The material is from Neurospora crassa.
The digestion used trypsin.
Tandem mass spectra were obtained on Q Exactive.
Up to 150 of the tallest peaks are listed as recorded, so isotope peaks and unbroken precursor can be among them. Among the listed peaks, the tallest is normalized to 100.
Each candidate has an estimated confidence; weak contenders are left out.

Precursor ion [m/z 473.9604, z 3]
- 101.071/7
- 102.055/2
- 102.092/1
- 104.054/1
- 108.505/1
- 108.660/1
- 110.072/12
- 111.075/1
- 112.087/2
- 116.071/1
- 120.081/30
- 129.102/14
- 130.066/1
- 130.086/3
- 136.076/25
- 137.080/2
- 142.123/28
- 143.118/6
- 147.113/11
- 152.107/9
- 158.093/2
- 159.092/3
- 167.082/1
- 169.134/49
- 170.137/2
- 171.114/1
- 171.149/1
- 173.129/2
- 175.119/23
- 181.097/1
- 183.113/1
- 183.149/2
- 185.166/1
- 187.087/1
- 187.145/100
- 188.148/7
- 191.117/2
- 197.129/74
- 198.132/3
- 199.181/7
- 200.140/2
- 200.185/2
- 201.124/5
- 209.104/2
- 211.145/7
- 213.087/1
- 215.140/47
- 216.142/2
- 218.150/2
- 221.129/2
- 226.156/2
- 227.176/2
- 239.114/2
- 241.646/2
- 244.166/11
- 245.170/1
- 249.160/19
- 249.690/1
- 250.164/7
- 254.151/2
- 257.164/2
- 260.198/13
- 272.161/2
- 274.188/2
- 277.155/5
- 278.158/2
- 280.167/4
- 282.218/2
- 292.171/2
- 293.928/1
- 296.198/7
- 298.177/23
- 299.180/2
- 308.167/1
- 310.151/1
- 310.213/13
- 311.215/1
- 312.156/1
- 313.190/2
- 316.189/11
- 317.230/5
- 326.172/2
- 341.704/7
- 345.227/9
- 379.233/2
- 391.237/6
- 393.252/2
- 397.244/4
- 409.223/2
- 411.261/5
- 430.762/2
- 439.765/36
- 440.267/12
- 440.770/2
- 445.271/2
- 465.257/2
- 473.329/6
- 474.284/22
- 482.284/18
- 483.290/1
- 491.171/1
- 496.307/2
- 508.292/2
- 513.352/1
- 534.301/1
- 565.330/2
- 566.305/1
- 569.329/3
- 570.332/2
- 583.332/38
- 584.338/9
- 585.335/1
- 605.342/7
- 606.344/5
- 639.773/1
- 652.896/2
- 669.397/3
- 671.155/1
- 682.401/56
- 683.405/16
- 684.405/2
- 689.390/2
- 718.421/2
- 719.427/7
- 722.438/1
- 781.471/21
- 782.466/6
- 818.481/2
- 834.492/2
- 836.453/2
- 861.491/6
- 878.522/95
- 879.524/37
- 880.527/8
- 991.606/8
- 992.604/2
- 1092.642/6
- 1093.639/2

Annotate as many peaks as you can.
110.072 H immonium | 111.075 H immonium 13C | 112.087 R-NH3 immonium | 143.118 int AV-CO | 158.093 y1-NH3 | 171.114 int AV | 173.129 int VT-CO | 175.119 y1 | 183.113 int VT-H2O | 183.149 int LP-CO | 187.145 a2 | 188.148 a2 13C | 197.129 b2-H2O | 198.132 b2-H2O 13C | 201.124 int VT | 209.104 int HA | 211.145 int LP | 215.140 b2 | 216.142 b2 13C | 239.114 int TH | 241.646 y4++ | 257.164 y2-NH3 | 274.188 y2 | 292.171 y5++ | 296.198 int PVV | 298.177 int TLT-H2O | 299.180 int TLT-H2O 13C | 310.151 int THA | 310.213 b3-H2O | 311.215 b3-H2O 13C | 316.189 int TLT | 341.704 y6++ | 345.227 y3 | 391.237 y7++ | 397.244 int PVVT | 409.223 int VTHA | 411.261 b4-H2O | 430.762 y8-H2O++ | 439.765 y8++ | 440.267 y8++ 13C | 440.770 y8++ 13C2 | 465.257 y4-NH3 | 482.284 y4 | 483.290 y4 13C | 496.307 y9++ | 534.301 int PVVTH | 566.305 y5-NH3 | 583.332 y5 | 584.338 y5 13C | 605.342 int PVVTHA | 606.344 int PVVTHA 13C | 682.401 y6 | 683.405 y6 13C | 684.405 y6 13C2 | 781.471 y7 | 861.491 y8-NH3 | 878.522 y8 | 879.524 y8 13C | 880.527 y8 13C2 | 991.606 y9 | 992.604 y9 13C

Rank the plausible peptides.
ITLTLPVVTHAVR [secure]

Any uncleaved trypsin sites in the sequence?
No, none.

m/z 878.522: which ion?
That peak, m/z 878.522, is y8: the last 8 residues (PVVTHAVR), charge 1+.

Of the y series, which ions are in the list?
y1, y2, y3, y4, y5, y6, y7, y8 and y9.